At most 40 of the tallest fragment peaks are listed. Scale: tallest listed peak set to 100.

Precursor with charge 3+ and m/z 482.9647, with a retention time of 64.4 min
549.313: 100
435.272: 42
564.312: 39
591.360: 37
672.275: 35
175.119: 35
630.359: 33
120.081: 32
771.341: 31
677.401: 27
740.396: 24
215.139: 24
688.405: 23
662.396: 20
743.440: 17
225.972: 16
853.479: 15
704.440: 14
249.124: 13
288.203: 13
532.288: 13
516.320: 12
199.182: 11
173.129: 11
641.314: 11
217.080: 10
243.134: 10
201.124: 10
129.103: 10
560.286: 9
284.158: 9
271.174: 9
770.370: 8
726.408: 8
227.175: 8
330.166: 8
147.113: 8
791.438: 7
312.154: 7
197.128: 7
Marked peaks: 175.119 = y1 +R, 516.320 = y4 +ELV, 630.359 = y5 +N, 743.440 = y6 +L, 591.360 = b6, 704.440 = b7 +I, 726.408 = y6-NH3
Putative peptide: VHGALLILNELVR (probable, 90%)
Modifications: none | Intensity explained: 20% | Neutral mass: 1445.872 Da | Residues the ladder does not order: V1-L6, E10-V12
Probable second peptide in the scan: LESLTDEINFLR, charge 3, m/z 483.93; its peaks: 243.134 = b2, 288.203 = y2, 330.166 = b3, 435.272 = y3, 549.313 = y4, 662.396 = y5, 791.438 = y6

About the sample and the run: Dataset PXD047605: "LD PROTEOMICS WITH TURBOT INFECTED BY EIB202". Species sampled: Scophthalmus maximus. Proteins were cut into peptides with trypsin. Instrument: Q Exactive HF (fragmentation by HCD).